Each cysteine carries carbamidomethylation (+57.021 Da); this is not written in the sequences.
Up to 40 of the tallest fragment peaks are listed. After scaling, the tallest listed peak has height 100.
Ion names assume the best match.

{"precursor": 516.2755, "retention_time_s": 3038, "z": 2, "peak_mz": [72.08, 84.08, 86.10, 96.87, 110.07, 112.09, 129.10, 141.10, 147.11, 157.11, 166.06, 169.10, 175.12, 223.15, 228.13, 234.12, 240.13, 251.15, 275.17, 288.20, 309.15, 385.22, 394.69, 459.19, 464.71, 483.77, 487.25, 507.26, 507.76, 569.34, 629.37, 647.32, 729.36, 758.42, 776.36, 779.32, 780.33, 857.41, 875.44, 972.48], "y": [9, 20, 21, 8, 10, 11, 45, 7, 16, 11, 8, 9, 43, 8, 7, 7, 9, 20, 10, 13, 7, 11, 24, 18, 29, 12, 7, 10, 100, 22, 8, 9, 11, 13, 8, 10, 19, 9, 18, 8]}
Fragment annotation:
507.76 → prec-NH3²⁺
175.12 → y1
569.34 → b5
86.10 → immonium L/I
875.44 → y7
385.22 → b3
112.09 → immonium R-NH3
729.36 → b6
157.11 → y1-H2O
507.26 → prec-H2O²⁺
647.32 → y5
857.41 → b7
72.08 → immonium V
776.36 → y6
Candidates, best first: {"RVEALCQR": 0.99}
Formula: C41H74N16O13S
Calculated mass: 1030.5342 Da
Precursor error: +2.2 ppm
Intensity explained: 46%
Backbone bonds with an ion: 6 of 7
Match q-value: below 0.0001
Measured neutral mass: 1030.536 Da

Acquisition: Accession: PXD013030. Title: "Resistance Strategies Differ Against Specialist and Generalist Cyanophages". Recorded for this sample: organism: Synechococcus; treatment: cyanophage infection. Protease used: trypsin. Peptides were fragmented with HCD and the spectra were recorded on Q Exactive.